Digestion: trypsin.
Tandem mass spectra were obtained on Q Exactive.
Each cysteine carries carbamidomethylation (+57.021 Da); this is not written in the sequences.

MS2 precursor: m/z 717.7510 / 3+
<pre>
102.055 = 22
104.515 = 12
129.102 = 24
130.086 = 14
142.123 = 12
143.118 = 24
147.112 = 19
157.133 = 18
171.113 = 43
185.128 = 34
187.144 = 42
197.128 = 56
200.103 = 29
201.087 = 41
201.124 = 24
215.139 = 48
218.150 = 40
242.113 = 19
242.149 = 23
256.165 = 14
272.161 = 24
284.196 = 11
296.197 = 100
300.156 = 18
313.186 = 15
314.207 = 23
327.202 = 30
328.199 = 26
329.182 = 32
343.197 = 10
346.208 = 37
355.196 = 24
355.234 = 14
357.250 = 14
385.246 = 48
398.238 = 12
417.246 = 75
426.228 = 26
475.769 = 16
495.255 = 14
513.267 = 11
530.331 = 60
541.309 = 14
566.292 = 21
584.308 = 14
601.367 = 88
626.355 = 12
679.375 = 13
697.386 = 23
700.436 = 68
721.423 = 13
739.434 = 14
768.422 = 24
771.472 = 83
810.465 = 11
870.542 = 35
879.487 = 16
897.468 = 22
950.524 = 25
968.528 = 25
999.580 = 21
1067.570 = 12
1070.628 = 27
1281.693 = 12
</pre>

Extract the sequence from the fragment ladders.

The precursor ion at m/z 717.7510 carries charge 3+, so its neutral mass is 2150.231 Da.

We read the y series from the C-terminus, starting from water plus a proton (19.018):
y1 147.112: +128.094 = K
y2 218.150: +71.038 = A
y3 346.208: +128.058 = Q
y4 417.246: +71.038 = A
y5 530.331: +113.085 = L/I
y6 601.367: +71.036 = A
y7 700.436: +99.069 = V
y8 771.472: +71.036 = A
y9 870.542: +99.070 = V
y10 999.580: +129.038 = E
y11 1070.628: +71.048 = A
The gap from the last y ion to the whole peptide (MH+) is 1080.61, which corresponds to an unresolved gap

The b ions, taken from the N-terminus, build up from a proton (1.007):
b2 215.139: +214.132 = tentatively L/I + T, order unknown
b3 314.207: +99.068 = V
b4 385.246: +71.039 = A
b? 626.355: +241.109 = an unresolved gap
b? 739.434: +113.079 = L/I
b? 810.465: +71.031 = A
b? 968.528: +158.063 = tentatively A + S, or G + T, order unknown
b? 1281.693: +313.165 = an unresolved gap

Joining the ladders at b 968.528 and y 1070.628: 113.09 = L/I

Putting the steps together: (214.132 Da)VA(241.109 Da)LA(158.063 Da)LAEVAVALAQAK. This is not a full sequence. Leu and Ile weigh the same, so both are written L.

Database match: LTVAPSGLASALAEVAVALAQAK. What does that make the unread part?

Gap 214.132 -> LT (214.132)
Gap 241.109 -> PSG (241.106)
Gap 158.063 -> SA (158.069)
Whole peptide: calculated 2150.231 Da, measured 2150.231.

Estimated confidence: 99%
Fragment annotation: 147.112 [y1], 218.150 [y2], 346.208 [y3], 417.246 [y4], 530.331 [y5], 601.367 [y6], 700.436 [y7], 771.472 [y8], 870.542 [y9], 999.580 [y10], 1070.628 [y11], 215.139 [b2], 314.207 [b3], 385.246 [b4], 626.355 [b7], 739.434 [b8], 810.465 [b9], 968.528 [b11], 1281.693 [b14], 129.102 [y1-H2O], 130.086 [y1-NH3], 201.124 [y2-NH3], 328.199 [y3-H2O], 329.182 [y3-NH3], 197.128 [b2-H2O], 296.197 [b3-H2O], 721.423 [b8-H2O], 879.487 [b10-H2O], 950.524 [b11-H2O], 187.144 [a2], 357.250 [a4], 143.118 [int. VA-CO], 157.133 [int. LA-CO], 171.113 [int. VA], 185.128 [int. LA], 200.103 [int. AQ], 201.087 [int. AE], 242.113 [int. PSG], 242.149 [int. GLA], 256.165 [int. ALA], 272.161 [int. TVA], 284.196 [int. VAL], 300.156 [int. AEV], 313.186 [int. LAQ], 343.197 [int. LASA], 355.196 [int. VAPS], 355.234 [int. AVAL], 513.267 [int. PSGLAS], 102.055 [Imm-E]